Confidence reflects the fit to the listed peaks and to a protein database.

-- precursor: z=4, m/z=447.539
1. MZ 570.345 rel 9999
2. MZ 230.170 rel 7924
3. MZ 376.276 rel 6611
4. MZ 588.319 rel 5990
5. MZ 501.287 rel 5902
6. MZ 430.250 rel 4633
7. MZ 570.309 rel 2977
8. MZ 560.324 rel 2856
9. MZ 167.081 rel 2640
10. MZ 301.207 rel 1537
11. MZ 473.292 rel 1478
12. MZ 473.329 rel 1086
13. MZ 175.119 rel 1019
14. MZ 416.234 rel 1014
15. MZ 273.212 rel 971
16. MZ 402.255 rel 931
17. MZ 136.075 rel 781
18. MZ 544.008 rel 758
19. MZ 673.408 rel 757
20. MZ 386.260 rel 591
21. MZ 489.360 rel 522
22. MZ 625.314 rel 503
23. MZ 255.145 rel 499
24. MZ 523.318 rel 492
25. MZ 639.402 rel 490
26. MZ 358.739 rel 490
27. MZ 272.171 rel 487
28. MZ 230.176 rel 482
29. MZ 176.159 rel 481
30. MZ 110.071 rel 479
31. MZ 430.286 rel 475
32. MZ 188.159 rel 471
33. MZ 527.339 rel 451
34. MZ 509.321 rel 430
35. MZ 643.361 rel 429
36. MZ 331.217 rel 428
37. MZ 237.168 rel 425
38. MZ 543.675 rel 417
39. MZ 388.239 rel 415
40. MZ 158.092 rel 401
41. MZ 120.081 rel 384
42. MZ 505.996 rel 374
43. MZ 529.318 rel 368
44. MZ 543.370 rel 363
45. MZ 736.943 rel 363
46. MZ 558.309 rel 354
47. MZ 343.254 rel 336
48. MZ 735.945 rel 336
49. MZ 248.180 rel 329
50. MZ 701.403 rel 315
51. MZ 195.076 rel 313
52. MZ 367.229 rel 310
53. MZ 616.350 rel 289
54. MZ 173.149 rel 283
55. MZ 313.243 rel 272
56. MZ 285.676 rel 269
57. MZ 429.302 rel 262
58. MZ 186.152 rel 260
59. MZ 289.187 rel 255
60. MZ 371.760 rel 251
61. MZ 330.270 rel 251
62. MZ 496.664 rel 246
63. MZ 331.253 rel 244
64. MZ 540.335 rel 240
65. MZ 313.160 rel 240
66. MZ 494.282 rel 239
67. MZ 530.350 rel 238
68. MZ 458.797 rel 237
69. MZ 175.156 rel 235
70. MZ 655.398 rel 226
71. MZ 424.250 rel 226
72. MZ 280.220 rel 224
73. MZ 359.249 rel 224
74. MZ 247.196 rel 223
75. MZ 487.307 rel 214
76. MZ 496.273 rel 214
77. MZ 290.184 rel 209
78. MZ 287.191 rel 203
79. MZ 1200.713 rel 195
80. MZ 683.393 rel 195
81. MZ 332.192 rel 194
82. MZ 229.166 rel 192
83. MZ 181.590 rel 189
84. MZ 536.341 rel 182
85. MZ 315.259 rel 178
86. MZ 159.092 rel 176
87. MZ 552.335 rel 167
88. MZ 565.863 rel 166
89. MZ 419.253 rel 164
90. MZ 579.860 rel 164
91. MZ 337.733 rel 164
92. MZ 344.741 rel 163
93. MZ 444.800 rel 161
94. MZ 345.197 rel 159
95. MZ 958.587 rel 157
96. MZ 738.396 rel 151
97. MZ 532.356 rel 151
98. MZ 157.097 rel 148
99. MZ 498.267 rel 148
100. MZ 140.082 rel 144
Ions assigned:
y1	175.119
y2	272.171
y4^2	371.760
y6	958.587
y7^2	536.341
y8	1200.713
b2^2	358.739
b4^2	458.797
b5^2	523.318
b6^2	579.860
b7^3	505.996
y1-NH3	158.092
y2-NH3	255.145
y7-H2O^2	527.339
intact tag	230.170
Peptide matches:
1. [TMT6plex]-K[TMT6plex]ELSELK[TMT6plex]PR, probability 90%
Chemical formula: C72[13C]12H146N17[15N]3O21
Calculated mass: 1786.1285 Da
Intensity explained: 16%
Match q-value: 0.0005
Observed mass: 1786.127 Da

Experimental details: Sampled organism(s): Sus scrofa domesticus. Conditions of this sample: material: lung tissue; tmt mix: control and hydrogen sulfide inhalation lung samples; fraction: fraction 4. Digestion: trypsin. Instrument and fragmentation method: Orbitrap Fusion Lumos, HCD.